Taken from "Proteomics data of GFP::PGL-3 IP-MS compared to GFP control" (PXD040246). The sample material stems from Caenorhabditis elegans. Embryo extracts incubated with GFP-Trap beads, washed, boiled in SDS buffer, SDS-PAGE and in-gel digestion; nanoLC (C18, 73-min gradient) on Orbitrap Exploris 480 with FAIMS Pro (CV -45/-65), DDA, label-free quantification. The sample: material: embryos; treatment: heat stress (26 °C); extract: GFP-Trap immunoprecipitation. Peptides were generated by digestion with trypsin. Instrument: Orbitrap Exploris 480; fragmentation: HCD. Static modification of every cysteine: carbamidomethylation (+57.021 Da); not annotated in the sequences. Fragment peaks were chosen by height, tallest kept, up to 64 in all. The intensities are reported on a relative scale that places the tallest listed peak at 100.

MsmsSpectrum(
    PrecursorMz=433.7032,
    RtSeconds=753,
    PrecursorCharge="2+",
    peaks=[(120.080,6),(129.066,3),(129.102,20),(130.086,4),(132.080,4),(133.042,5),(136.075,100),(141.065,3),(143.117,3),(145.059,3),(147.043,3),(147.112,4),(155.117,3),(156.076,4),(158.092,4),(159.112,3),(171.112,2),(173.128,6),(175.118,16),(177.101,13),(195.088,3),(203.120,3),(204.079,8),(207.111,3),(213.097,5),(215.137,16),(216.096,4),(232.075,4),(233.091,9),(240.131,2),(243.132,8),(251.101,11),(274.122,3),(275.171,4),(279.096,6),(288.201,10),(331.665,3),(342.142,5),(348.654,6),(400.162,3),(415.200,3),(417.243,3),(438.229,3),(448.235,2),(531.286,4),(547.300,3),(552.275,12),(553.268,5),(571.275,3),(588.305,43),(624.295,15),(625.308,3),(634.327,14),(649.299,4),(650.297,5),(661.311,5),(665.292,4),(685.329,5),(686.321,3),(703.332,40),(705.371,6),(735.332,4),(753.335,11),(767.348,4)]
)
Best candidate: YDGNEIR
Confidence: 99%
Other contenders: nothing close
Modified residues: none
Theoretical neutral mass: 865.3930 Da
Precursor mass error: -1.3 ppm
Matched intensity: 50%
Bond coverage: 6 of 6
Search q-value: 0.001
Protein match: NAD-dependent protein deacetylase sir-2.1 (sir-2.1, Q21921)
Protein positions: 270-276
Protein's organism: Caenorhabditis elegans
Precursor neutral mass: 865.392 Da
Marked peaks: immonium Y (136.075), y1-NH3 (158.092), y1 (175.118), internal EI-CO (215.137), internal EI (243.132), a2 (251.101), b2 (279.096), y2 (288.201), y3 (417.243), y4 (531.286), y5-NH3 (571.275), y5 (588.305), y6 (703.332)